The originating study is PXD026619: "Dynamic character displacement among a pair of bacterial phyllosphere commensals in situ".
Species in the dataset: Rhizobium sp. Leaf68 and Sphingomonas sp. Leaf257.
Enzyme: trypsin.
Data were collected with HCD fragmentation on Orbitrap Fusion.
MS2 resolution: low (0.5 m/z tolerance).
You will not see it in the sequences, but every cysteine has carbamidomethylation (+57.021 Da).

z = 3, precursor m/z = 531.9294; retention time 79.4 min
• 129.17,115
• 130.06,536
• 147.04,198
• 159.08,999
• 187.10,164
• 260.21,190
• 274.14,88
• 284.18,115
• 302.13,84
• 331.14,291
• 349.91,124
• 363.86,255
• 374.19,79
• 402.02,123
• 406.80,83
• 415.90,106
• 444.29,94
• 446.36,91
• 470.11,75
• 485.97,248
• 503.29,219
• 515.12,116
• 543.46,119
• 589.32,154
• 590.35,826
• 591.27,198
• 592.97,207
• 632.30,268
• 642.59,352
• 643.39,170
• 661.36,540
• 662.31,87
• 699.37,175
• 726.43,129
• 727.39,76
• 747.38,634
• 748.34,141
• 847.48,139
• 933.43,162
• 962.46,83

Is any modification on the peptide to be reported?
No reportable modification.

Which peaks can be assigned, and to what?
- 147.04: y1
- 260.21: y2
- 446.36: y3
- 503.29: y4
- 590.35: y5
- 661.36: y6
- 847.48: y7
- 962.46: y8
- 632.30: b6
- 747.38: b7
- 374.19: b7(2+)
- 933.43: b8
- 129.17: y1-H2O
- 130.06: y1-NH3
- 159.08: immonium W
- 591.27: y5 isotope
- 662.31: y6 isotope
- 748.34: b7 isotope

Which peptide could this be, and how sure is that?
  KGSMEVDWASGWIK [almost certain]

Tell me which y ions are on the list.
y1, y2, y3, y4, y5, y6, y7 and y8.

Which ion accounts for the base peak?
Peak at m/z 159.08, assigned immonium W: the immonium ion of tryptophan.